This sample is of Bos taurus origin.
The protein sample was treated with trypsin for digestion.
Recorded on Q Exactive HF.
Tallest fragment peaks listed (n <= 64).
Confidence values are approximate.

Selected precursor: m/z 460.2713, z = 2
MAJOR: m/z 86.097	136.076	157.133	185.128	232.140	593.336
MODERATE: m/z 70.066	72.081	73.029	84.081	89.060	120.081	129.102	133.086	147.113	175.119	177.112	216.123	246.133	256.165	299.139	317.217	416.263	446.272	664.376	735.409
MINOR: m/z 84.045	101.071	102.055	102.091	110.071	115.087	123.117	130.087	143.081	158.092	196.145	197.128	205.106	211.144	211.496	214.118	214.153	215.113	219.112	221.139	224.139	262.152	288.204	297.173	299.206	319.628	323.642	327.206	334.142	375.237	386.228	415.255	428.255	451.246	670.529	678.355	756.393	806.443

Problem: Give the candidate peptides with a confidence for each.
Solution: LAAAFAISR
Probability correct: 99%

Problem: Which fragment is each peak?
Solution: 86.097 = L/I immonium, 115.087 = internal-AA-CO, 120.081 = F immonium, 143.081 = internal-AA, 157.133 = a2+, 158.092 = y1-NH3+, 175.119 = y1+, 185.128 = b2+, 214.118 = internal-AAA, 219.112 = internal-AF, 256.165 = b3+, 262.152 = y2+, 297.173 = y5++, 299.206 = a4+, 327.206 = b4+, 375.237 = y3+, 428.255 = y4-H2O+, 446.272 = y4+, 593.336 = y5+, 664.376 = y6+, 735.409 = y7+, 806.443 = y8+

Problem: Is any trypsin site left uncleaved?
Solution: No missed sites.

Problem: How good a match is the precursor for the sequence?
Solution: m/z calculated: 460.2716. Resulting error: -0.7 ppm.

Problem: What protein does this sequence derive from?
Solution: Trifunctional enzyme subunit beta, mitochondrial (HADHB, O46629), residues 231 to 239.

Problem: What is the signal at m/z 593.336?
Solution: m/z 593.336 represents y5+, namely the last 5 residues (FAISR), charge 1+.